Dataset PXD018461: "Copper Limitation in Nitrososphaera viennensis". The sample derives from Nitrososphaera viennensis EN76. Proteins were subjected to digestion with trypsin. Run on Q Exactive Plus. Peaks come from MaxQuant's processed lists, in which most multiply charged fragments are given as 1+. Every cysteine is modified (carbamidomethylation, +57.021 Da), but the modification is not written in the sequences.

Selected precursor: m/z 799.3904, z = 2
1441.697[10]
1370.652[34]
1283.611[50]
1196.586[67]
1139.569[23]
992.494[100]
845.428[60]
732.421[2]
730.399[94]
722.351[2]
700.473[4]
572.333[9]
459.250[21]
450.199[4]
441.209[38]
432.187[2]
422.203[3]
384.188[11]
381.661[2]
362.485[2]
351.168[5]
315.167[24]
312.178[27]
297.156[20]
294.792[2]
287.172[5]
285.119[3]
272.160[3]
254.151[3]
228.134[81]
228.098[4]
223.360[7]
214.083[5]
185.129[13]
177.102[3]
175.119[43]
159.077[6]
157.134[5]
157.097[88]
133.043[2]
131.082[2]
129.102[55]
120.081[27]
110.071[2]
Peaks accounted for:
| m/z | ion |
|---|---|
| 175.12 | y1 |
| 312.18 | y2 |
| 459.25 | y3 |
| 572.33 | y4 |
| 730.40 | y6 |
| 845.43 | y7 |
| 992.49 | y8 |
| 1139.57 | y9 |
| 1196.59 | y10 |
| 1283.61 | y11 |
| 1370.65 | y12 |
| 1441.70 | y13 |
| 157.10 | b1 |
| 228.13 | b2 |
| 315.17 | b3 |
| 297.16 | b3-H2O |
| 384.19 | b4-H2O |
| 441.21 | b5-H2O |
| 129.10 | a1 |
| 287.17 | a3 |
| 131.08 | int. AS-CO |
| 159.08 | int. AS |
| 254.15 | int. GTL-H2O |
| 272.16 | int. GTL |
| 110.07 | imm H |
| 120.08 | imm F |
Shortlist:
* [+43.0058]-LASSGFFDGTLFHR - good
Mods: carbamylation on the N-terminus | Monoisotopic mass: 1596.7685 Da | Precursor mass error: -1.4 ppm | Bond coverage: 12 of 13 | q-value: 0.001 | From protein: peptidylprolyl isomerase (NVIE_002170, A0A060HGF4) | Position in protein: 32-45